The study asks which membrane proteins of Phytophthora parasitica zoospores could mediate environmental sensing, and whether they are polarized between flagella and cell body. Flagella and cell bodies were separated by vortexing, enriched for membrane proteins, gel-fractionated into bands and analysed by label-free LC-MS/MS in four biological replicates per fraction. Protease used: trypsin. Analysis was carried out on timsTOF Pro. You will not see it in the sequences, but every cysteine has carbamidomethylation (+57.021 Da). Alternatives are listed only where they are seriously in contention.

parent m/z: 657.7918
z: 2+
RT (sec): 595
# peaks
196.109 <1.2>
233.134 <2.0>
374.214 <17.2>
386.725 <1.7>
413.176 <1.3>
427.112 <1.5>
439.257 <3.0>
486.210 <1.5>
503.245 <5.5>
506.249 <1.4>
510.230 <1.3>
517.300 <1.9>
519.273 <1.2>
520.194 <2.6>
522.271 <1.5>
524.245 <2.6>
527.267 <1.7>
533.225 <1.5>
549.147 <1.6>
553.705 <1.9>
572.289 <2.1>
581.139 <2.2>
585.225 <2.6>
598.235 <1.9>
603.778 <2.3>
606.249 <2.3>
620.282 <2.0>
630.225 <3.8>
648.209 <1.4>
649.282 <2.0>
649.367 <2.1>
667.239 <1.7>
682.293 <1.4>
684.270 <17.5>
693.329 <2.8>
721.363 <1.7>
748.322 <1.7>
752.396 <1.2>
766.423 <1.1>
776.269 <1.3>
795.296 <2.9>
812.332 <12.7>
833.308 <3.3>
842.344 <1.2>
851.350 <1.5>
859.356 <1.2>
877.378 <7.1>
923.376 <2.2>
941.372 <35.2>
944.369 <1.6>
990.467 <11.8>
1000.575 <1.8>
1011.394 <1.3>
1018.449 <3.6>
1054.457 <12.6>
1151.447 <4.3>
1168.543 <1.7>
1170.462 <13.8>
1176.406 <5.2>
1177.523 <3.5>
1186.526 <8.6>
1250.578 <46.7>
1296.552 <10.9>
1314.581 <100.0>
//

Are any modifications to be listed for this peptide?
Yes, the peptide carries oxidation on M1 and oxidation on M9.

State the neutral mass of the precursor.
With 1.00728 as the proton mass, (m/z − 1.00728) × 2 = 1313.569 Da.

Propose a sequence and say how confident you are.
M[Oxidation]LIEQCTEM[Oxidation]K
Posterior probability: 0.99

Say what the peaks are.
ion	m/z
a2	233.13
b3	374.21
b4-CH4SO	439.26
b4	503.25
y4	524.25
prec-NH3++	649.28
y5-NH3	667.24
y5	684.27
y6-NH3	795.30
y6	812.33
y7-CH4SO	877.38
y7-H2O	923.38
y7	941.37
y8	1054.46
b9-NH3	1151.45
prec	1314.58

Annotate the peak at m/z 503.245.
Peak at m/z 503.245, assigned b4: the first 4 residues (MLIE), charge 1+.

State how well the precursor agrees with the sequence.
Theoretical m/z 657.7905; mass error +1.9 ppm.

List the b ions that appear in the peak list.
b3 and b4.

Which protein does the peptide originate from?
G-protein alpha subunit 1 (AM587_10017707, A0A0W8AZ82), residues 86 to 95; the same sequence is also encoded elsewhere (other genes: 3).